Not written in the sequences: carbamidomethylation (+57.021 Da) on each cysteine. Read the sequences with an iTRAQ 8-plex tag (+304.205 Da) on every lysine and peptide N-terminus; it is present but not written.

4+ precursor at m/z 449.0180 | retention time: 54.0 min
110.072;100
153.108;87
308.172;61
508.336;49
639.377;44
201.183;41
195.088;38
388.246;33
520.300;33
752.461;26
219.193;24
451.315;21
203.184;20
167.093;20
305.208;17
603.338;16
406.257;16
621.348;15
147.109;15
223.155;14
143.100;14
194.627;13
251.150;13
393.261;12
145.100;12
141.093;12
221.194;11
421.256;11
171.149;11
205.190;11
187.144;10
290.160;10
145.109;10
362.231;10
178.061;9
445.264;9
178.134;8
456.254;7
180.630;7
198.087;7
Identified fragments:
m/z 451.315: y1
m/z 508.336: y2
m/z 639.377: y3
m/z 752.461: y4
m/z 445.264: y5++
m/z 406.257: b1
m/z 520.300: b2
m/z 621.348: b3
m/z 603.338: b3-H2O
m/z 308.172: internal LGH
m/z 421.256: internal LLGH
m/z 110.072: Imm-H
m/z 305.208: intact tag
ID: TNTLLGHLMGK
Posterior probability: 0.99
Mods: only the fixed ones
Chemical formula: C65[13C]14H137N21[15N]2O21S
Precursor mass error: -3.4 ppm
Explained intensity: 47%
Bond coverage: 8 of 10
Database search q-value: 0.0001
From protein: Laminin subunit alpha-5 (LAMA5, O15230)
Protein positions: 266-276
Residues the ladder does not order: L4-G6

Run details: Derived from Homo sapiens. Experimental condition: material: uterosacral ligament connective tissue. Proteolysis was carried out with trypsin. The instrument used was Q Exactive.